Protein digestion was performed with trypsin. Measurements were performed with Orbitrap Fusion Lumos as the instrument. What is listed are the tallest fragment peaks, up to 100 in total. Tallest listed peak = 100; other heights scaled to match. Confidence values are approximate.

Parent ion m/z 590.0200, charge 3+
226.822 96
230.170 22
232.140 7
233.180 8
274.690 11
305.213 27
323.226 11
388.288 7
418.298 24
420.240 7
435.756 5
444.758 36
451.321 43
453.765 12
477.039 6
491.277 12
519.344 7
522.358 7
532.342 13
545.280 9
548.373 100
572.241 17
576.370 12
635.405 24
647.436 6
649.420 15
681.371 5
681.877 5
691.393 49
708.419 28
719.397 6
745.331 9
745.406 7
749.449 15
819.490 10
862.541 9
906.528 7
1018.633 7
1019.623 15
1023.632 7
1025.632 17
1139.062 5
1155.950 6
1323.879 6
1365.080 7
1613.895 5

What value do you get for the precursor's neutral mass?
First m/z − 1.00728, then × 3: 1767.038 Da.

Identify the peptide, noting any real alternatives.
LTGDK(tmtpro)SLNSPK(tmtpro)
Estimated probability: 99%

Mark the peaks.
274.690 y2^2, 305.213 tag ion, 444.758 b6-H2O^2, 451.321 y1, 453.765 b6^2, 548.373 y2, 635.405 y3, 749.449 y4, 819.490 b5, 862.541 y5, 906.528 b6

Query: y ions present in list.
y1, y2, y3, y4 and y5.